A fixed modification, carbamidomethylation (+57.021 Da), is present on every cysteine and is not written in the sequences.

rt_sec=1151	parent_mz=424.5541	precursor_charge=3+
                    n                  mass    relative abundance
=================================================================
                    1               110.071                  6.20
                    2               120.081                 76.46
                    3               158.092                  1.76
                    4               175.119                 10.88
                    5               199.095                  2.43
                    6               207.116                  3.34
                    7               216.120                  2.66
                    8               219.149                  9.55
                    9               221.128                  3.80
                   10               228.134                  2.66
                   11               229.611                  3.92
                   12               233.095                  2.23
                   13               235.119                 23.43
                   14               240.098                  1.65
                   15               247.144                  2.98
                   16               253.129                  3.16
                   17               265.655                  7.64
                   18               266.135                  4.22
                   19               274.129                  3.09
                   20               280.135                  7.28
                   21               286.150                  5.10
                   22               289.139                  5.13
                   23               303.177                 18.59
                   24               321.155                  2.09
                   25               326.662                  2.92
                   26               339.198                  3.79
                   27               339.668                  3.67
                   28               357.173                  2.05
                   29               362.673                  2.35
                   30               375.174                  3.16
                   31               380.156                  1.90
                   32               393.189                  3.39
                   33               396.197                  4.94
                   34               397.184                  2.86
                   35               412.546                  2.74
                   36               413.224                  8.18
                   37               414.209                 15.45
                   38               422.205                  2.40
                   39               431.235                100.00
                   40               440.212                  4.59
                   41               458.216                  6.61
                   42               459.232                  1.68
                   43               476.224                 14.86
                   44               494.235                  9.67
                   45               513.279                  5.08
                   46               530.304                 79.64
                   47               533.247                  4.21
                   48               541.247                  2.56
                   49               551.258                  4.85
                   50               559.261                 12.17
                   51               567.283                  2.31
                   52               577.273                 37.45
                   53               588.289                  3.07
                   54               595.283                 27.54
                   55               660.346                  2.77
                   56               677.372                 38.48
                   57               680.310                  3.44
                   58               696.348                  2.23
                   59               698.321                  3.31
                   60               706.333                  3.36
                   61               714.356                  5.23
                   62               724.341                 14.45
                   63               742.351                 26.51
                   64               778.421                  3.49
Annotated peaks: imm(H) (110.071); imm(F) (120.081); y(1)-17 (158.092); y(1) (175.119); y(3)(2+) (216.120); internal FV-28 (219.149); internal VQ (228.134); b(2) (235.119); internal FV (247.144); y(4)(2+) (265.655); b(3)-18 (274.129); y(2)-17 (286.150); b(6)-18(2+) (289.139); y(2) (303.177); internal PGTT (357.173); b(7)-18(2+) (362.673); b(4)-18 (375.174); b(4) (393.189); y(3)-18 (413.224); y(3)-17 (414.209); y(3) (431.235); b(5)-18 (476.224); b(5) (494.235); y(4)-17 (513.279); y(4) (530.304); b(6)-18 (577.273); b(6) (595.283); y(5)-17 (660.346); y(5) (677.372); a(7) (714.356); b(7)-18 (724.341); b(7) (742.351); y(6) (778.421)
Suggested sequence: HPGTTTFVQQR
Chance of being right: 99%
Mods: none
Formula: C55H86N18O17
Calculated mass: 1270.6418 Da
Intensity explained: 84%
Order not fixed by the main ion series: H1-P2, G3-T4

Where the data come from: Conditions of this sample: run type: standard. How were the ions fragmented? By HCD. Material: synthetic peptides.